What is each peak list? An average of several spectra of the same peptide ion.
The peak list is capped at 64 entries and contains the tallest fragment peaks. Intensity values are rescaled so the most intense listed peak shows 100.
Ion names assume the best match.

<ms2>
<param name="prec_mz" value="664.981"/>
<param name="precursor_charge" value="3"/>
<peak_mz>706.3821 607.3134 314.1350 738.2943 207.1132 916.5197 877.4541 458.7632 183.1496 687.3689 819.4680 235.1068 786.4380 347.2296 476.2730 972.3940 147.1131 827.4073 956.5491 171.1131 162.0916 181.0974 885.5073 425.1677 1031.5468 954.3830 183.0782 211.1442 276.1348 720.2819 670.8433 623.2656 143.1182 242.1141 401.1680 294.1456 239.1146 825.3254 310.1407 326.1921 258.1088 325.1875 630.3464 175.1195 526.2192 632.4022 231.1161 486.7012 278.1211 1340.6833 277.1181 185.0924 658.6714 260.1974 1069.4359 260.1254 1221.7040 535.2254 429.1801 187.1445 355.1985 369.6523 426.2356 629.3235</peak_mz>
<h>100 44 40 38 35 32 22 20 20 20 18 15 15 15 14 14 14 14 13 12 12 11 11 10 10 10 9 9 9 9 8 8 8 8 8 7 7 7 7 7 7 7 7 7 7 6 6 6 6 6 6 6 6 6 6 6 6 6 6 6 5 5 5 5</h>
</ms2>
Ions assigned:
  147.1131 y1+ +K
  260.1974 y2+ +I
  347.2296 y3+ +S
  476.2730 y4+ +E
  607.3134 y5+ +M
  706.3821 y6+ +V
  819.4680 y7+ +I
  916.5197 y8+ +P
  458.7632 y8++
  1031.5468 y9+ +D
  629.3235 y11++ +PE
  235.1068 b2+ +FS
  429.1801 b4-H2O+
  207.1132 a2+
  183.1496 internal PI-CO
  185.0924 internal SP
  211.1442 internal PI
  231.1161 internal VM
Suggested sequence: FSPDMT[Carbamidomethyl]PEDPIVMESIK, probability 99%
Elemental formula: C87H137N19O30S2 | Theoretical neutral mass: 1991.9220 Da | Bond coverage: 11 of 16 | Residues the ladder does not order: F1-S2, P3-T6, P7-E8

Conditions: The sample material stems from Escherichia coli. Fragmentation by HCD.